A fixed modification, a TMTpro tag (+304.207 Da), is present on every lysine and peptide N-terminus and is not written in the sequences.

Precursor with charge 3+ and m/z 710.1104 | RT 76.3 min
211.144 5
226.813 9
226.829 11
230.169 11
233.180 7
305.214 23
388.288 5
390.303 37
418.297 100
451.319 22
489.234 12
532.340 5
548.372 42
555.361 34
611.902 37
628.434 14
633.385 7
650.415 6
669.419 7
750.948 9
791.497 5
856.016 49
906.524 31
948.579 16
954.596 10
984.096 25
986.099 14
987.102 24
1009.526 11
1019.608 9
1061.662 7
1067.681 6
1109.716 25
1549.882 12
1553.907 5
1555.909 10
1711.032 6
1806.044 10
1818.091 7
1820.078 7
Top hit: LPLYDLPEKK
Chance of being right: 0.99
Modifications: only the fixed ones
Matched intensity: 61%
Precursor neutral mass: 2127.309 Da
Order taken from the database: P2-L3, P7-K9
Fragment matches: 211.144 (int. PL), 305.214 (tag ion), 390.303 (a1), 418.297 (b1), 451.319 (y1), 489.234 (int. PLYD), 555.361 (y4 2+), 611.902 (y5 2+), 628.434 (b3), 669.419 (y6 2+), 750.948 (y7 2+), 791.497 (b4), 856.016 (y9 2+), 906.524 (b5), 1019.608 (b6), 1109.716 (y4), 1711.032 (y9)

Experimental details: This one is from Bdellovibrio bacteriovorus HD100. Sample conditions: strain: HD100 and K-12 MG1655; material: cell pellet; genotype: wild type; medium: Ca/HEPES buffer. Protease: trypsin. Spectrometer: Orbitrap Fusion Lumos.